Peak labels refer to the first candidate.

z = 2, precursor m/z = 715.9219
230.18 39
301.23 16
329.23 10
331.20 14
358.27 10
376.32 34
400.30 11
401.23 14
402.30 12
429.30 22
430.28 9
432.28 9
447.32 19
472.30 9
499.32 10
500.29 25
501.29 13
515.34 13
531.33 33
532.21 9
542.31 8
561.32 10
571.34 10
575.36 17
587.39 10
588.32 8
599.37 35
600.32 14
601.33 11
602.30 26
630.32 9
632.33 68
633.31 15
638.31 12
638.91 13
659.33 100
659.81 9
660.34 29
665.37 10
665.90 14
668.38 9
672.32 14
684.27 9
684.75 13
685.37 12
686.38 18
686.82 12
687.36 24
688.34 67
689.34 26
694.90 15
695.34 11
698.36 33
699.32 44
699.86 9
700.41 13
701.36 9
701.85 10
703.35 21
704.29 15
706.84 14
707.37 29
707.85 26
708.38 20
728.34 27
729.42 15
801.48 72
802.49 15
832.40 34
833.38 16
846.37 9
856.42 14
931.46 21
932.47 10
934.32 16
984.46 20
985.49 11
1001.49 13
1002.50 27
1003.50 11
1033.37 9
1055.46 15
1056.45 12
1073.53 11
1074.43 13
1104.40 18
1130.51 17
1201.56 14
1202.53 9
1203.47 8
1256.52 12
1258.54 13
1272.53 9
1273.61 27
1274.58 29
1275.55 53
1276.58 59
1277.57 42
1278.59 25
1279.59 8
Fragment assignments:
- y_1, 376.32
- y_2, 447.32
- y_3, 575.36
- y_4, 703.35
- y_5, 832.40
- y_6, 931.46
- y_7, 1002.50
- y_8, 1130.51
- b_1, 301.23
- b_3, 500.29
- b_4, 599.37
- b_5, 728.34
- b_6, 856.42
- b_7, 984.46
- b_8, 1055.46
- y_1-18, 358.27
- y_4-17, 686.38
- a_2, 401.23
- a_3, 472.30
- b_2 or y_2-18, 429.30
- prec-18(2+), 706.84
- b_4 M+1, 600.32
- b_5 M+1, 729.42
- y_5 M+1, 833.38
- y_6 M+1, 932.47
- y_7 M+1, 1003.50
- b_8 M+1, 1056.45
Possible sequences:
- (+229.16)-AQAVEQQAK(+229.16) (0.99)
Formula: C56[13C]8H109N15[15N]2O19
Calculated monoisotopic mass: 1429.8295 Da
Bonds covered: 8 of 8
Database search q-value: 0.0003
Precursor neutral mass: 1429.829 Da
Stretches of unproven order: none

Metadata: The study covers Homo sapiens and Bos taurus. Experimental condition: strain: HEK293T; material: cultured cells; extract: tryptic peptides, high-pH reversed-phase fraction; fraction: 8. The peptides result from digestion with trypsin. How were the spectra acquired? On Orbitrap Fusion Lumos, using CID. Fragment tolerance: 0.5 m/z.